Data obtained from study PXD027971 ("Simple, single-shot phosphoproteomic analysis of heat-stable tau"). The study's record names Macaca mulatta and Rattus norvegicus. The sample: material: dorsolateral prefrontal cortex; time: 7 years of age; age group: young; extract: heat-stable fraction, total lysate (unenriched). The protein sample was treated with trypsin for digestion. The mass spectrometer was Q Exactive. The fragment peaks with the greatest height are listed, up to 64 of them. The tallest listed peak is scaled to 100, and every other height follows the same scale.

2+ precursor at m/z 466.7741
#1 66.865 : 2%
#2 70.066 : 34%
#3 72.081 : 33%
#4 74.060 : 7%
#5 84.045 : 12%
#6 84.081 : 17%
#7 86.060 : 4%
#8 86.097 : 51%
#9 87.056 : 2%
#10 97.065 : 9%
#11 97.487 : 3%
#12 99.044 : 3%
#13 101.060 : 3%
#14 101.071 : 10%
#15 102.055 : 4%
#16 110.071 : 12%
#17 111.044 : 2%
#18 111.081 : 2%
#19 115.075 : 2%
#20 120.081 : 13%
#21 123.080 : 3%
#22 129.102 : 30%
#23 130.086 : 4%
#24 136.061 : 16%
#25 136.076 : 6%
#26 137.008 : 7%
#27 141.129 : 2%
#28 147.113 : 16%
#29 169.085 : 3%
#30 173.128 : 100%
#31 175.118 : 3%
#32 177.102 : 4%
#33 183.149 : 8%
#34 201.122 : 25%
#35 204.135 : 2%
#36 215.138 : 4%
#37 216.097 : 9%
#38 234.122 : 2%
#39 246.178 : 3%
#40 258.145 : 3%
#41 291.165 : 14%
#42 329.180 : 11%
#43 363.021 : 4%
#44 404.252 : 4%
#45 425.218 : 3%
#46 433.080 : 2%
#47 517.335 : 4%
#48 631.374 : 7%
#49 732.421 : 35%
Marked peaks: 173.128 a2 | 86.097 imm L/I | 732.421 y7 | 72.081 imm V | 129.102 y1-H2O | 201.122 b2 | 84.081 imm K-NH3 | 147.113 y1 | 291.165 y3 | 329.180 internal-TNL | 216.097 internal-TN | 631.374 y6 | 74.060 a1 | 130.086 y1-NH3 | 517.335 y5 | 404.252 y4 | 258.145 internal-LSG | 204.135 y2 | 87.056 imm N
Best match: TVTNLLSGK
How sure: high, 99%
Could also be: n/a
Elemental formula: C40H73N11O14; Calculated monoisotopic mass: 931.5338 Da; Precursor mass error: -0.2 ppm; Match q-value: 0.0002